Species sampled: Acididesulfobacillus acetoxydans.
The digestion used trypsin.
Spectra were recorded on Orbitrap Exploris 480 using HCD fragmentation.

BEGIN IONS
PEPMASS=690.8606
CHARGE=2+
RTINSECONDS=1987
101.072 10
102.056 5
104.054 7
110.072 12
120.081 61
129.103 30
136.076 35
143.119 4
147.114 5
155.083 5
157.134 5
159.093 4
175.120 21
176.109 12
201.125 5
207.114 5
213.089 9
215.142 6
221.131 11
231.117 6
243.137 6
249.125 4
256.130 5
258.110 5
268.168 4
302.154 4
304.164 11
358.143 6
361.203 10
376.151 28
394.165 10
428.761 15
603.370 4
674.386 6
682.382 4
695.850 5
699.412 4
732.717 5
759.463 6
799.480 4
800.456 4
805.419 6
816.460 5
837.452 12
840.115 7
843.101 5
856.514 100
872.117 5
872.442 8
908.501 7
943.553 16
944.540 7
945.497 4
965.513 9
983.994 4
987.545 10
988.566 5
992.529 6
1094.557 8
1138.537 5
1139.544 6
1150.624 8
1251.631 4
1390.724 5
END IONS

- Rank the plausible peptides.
  ETYMPGVMLAIR, high

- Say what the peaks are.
  856.51 → y8
136.08 → imm(Y)
376.15 → b3-H2O
175.12 → y1
428.76 → y8(2+)
394.17 → b3
213.09 → b2-H2O
1150.62 → y10
104.05 → imm(M)
759.46 → y7
102.06 → a1
603.37 → y5
Another precursor seems to contribute: FTALGPLLEKNPLGAHGISFPAQEQYEELKR [z=5] - b2 249.13, y5 674.39, y6 837.45, y7 965.51, y8 1094.56